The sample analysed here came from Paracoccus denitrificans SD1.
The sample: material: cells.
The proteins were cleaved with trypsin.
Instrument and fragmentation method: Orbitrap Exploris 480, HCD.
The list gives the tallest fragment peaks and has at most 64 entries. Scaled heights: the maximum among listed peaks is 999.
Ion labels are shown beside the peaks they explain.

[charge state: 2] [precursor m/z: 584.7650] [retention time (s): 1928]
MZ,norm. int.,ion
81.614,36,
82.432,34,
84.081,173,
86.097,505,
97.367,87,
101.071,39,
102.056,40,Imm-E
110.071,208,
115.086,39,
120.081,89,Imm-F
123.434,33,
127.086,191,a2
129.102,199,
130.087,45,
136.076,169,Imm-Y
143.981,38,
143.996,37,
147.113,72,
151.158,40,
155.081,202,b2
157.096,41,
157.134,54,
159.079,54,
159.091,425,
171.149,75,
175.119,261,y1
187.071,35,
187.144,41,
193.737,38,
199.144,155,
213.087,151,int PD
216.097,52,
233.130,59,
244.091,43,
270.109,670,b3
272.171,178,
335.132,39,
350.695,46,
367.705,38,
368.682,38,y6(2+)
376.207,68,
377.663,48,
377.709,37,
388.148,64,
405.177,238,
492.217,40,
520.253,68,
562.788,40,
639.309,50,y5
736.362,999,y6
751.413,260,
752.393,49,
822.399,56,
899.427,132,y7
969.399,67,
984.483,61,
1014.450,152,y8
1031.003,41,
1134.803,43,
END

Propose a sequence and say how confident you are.
GPDYPSETFR
Estimated probability: 99%
Other candidates: none

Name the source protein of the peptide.
site-specific DNA-methyltransferase (adenine-specific) (Pden_1525, A1B281), residues 1234 to 1243.

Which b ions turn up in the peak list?
b2 and b3.

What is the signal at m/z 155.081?
It is b2 at m/z 155.081: the first 2 residues (GP), charge 1+.